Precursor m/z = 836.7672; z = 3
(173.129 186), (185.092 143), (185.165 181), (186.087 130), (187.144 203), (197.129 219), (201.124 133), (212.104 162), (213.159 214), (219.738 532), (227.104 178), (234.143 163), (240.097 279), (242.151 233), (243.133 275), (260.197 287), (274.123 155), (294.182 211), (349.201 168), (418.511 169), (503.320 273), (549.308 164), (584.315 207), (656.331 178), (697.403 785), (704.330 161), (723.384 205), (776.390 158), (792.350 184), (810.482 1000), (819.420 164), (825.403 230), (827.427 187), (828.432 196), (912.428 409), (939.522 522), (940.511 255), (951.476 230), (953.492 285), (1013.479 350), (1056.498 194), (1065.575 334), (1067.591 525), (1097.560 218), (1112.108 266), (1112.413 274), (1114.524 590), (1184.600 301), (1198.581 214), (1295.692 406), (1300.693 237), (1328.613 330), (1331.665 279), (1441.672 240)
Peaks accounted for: y6 = 825.403, y7 = 912.428, y8 = 1013.479, y9 = 1114.524, y11 = 1328.613, b4 = 584.315, b5 = 697.403, b5^2 = 349.201, b6 = 810.482, b7 = 939.522, b8 = 1067.591, b10 = 1295.692, y13-H2O^2 = 776.390
ID: [Carbamidomethyl]-RIQEIIEQLDVTTSEYEKEK, probability 0.55; RIQE[Carbamidomethyl]IIEQLDVTTSEYEKEK, probability 0.05
The site of the modification is ambiguous.
Observed mass: 2507.280 Da

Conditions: The biological source of the sample is Homo sapiens. Sample conditions: material: medulla oblongata; clinical group: normal. Protease: trypsin. Fragmentation: HCD; instrument: Q Exactive HF.